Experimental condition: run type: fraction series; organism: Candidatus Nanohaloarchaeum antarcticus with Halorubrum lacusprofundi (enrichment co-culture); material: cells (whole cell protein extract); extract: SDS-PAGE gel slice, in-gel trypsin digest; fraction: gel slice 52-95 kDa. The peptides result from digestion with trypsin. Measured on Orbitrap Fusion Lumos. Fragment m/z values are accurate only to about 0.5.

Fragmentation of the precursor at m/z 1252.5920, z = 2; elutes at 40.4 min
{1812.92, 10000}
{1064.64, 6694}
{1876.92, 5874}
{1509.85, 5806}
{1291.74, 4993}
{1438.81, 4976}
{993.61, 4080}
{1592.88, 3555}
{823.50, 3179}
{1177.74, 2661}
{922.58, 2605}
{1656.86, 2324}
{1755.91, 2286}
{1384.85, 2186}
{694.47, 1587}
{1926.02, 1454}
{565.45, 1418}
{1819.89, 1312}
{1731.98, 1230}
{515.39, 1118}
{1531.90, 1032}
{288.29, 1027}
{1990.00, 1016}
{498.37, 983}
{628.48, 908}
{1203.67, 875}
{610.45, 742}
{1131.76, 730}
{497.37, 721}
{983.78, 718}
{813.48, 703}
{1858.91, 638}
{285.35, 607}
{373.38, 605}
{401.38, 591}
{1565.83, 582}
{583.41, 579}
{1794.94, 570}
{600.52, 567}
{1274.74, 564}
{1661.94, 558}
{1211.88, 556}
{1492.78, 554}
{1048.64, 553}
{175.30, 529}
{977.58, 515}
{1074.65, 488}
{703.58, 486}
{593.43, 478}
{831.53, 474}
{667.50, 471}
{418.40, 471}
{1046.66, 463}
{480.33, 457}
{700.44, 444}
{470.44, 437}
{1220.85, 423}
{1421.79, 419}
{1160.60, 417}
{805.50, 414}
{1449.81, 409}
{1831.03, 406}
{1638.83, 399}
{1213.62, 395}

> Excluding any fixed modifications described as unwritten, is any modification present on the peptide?
Yes. To report: oxidation on M9.

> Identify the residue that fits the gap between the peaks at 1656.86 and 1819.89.
A residue mass of 163.06, that of tyrosine (Y), matches the observed gap of 163.03.

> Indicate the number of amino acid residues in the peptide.
Length: 22 residues.

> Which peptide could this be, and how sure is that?
TEGINIGYM[+15.9949]AFNIAAVEEFQDR
ID confidence: 99%

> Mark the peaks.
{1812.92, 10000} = ?
{1064.64, 6694} = y9
{1876.92, 5874} = y16
{1509.85, 5806} = y13
{1291.74, 4993} = y11
{1438.81, 4976} = y12
{993.61, 4080} = y8
{1592.88, 3555} = ?
{823.50, 3179} = y6
{1177.74, 2661} = y10
{922.58, 2605} = y7
{1656.86, 2324} = y14
{1755.91, 2286} = ?
{1384.85, 2186} = ?
{694.47, 1587} = y5
{1926.02, 1454} = ?
{565.45, 1418} = y4
{1819.89, 1312} = y15
{1731.98, 1230} = ?
{515.39, 1118} = b5
{1531.90, 1032} = ?
{288.29, 1027} = b3
{1990.00, 1016} = y17
{498.37, 983} = b5-NH3
{628.48, 908} = b6
{1203.67, 875} = ?
{610.45, 742} = b6-H2O
{1131.76, 730} = ?
{497.37, 721} = b5-H2O
{983.78, 718} = ?
{813.48, 703} = ?
{1858.91, 638} = y16-H2O
{285.35, 607} = ?
{373.38, 605} = a4
{401.38, 591} = ?
{1565.83, 582} = b15-NH3
{583.41, 579} = ?
{1794.94, 570} = ?
{600.52, 567} = a6
{1274.74, 564} = y11-NH3
{1661.94, 558} = ?
{1211.88, 556} = ?
{1492.78, 554} = y13-NH3
{1048.64, 553} = b10-H2O
{175.30, 529} = y1
{977.58, 515} = b9-H2O
{1074.65, 488} = ?
{703.58, 486} = ?
{593.43, 478} = ?
{831.53, 474} = b8-NH3
{667.50, 471} = b7-H2O
{418.40, 471} = y3
{1046.66, 463} = y9-H2O
{480.33, 457} = ?
{700.44, 444} = ?
{470.44, 437} = ?
{1220.85, 423} = ?
{1421.79, 419} = y12-NH3
{1160.60, 417} = y10-NH3
{805.50, 414} = y6-H2O
{1449.81, 409} = ?
{1831.03, 406} = ?
{1638.83, 399} = y14-H2O
{1213.62, 395} = b11